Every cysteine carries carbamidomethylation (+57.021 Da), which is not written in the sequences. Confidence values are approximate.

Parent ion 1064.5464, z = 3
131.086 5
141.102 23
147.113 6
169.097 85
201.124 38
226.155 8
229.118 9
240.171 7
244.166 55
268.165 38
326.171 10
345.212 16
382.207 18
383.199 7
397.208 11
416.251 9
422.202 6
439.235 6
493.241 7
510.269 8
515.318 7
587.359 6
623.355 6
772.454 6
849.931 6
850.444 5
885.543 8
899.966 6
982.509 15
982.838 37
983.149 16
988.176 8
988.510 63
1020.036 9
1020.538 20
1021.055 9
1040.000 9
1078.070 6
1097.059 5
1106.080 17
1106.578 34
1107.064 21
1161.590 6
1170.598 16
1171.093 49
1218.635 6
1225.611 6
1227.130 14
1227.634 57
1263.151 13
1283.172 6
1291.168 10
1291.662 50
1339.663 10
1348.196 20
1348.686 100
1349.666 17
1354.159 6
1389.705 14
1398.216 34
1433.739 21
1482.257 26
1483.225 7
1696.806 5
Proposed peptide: DIPAVNGAIEGDQ[Deamidated]IVYRDYTDISVAVATPK
Probability: 75%
Could also be: none
Neutral mass: 3190.617 Da
Fragment annotation:
- 147.113: y1
- 244.166: y2
- 345.212: y3
- 416.251: y4
- 515.318: y5
- 772.454: y8
- 885.543: y9
- 849.931: y15(2+)
- 1020.538: y18(2+)
- 1078.070: y19(2+)
- 1106.578: y20(2+)
- 1171.093: y21(2+)
- 1227.634: y22(2+)
- 1263.151: y23(2+)
- 1291.662: y24(2+)
- 1348.686: y25(2+)
- 1398.216: y26(2+)
- 1433.739: y27(2+)
- 1482.257: y28(2+)
- 988.510: y28(3+)
- 229.118: b2
- 326.171: b3
- 397.208: b4
- 226.155: y2-H2O
- 1218.635: y22-H2O(2+)
- 1339.663: y25-H2O(2+)
- 1389.705: y26-NH3(2+)
- 201.124: a2
- 141.102: PA-CO internal
- 169.097: PA internal
- 268.165: PAV internal
- 382.207: PAVN internal
- 510.269: PAVNGA internal

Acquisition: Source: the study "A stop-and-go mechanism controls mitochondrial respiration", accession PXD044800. The sample derives from Saccharomyces cerevisiae. The sample: material: mitochondria. The digesting enzyme was trypsin. MS/MS acquired on Orbitrap Exploris 480.